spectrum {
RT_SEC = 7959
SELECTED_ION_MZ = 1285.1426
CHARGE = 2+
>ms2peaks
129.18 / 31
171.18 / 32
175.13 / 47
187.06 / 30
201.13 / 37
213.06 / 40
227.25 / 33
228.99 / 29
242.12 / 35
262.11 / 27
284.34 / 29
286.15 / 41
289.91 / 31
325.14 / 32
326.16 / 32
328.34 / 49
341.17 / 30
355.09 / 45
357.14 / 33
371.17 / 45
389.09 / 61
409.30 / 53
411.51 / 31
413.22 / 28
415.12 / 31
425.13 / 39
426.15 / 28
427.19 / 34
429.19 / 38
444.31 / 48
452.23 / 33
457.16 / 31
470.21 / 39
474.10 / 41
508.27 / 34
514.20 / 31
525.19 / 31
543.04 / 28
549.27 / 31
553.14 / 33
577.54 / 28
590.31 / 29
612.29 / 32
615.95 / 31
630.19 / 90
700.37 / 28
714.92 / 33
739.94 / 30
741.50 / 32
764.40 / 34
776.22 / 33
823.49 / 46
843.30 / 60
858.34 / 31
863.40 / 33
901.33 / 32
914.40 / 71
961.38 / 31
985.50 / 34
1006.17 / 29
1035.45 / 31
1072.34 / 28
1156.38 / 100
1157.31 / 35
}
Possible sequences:
- ADSDIGALDLTLDIGNAAFSTVFSR - 99%
Calculated monoisotopic mass: 2568.2708 Da; Precursor error: -0.0 ppm; Explained intensity: 25%; Bonds covered: 13 of 24; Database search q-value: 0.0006; From protein: Uncharacterized protein (SPN3US_0252, G5DEZ5); Residues: 88-112; Protein's organism: Salmonella phage; Stretches of unproven order: A1-D2, S3-D4, I5-G6, L8-D9, L10-T11, L12-N16, F19-T21
Identified fragments: 630.19 -> b7, 914.40 -> y8, 389.09 -> b4, 843.30 -> y7, 409.30 -> y3, 175.13 -> y1, 985.50 -> y9, 508.27 -> y4, 858.34 -> b9, 187.06 -> b2, 1006.17 -> y19^2+, 1072.34 -> b11, 262.11 -> y2

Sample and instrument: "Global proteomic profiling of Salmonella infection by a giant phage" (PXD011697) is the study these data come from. The sample was taken from Salmonella phage SPN3US. Conditions of this sample: material: cells; medium: M9CA medium with glucose. Enzyme: trypsin. MS/MS acquired on Orbitrap Fusion Lumos. Fragment masses are of low resolution, good to about 0.5 m/z.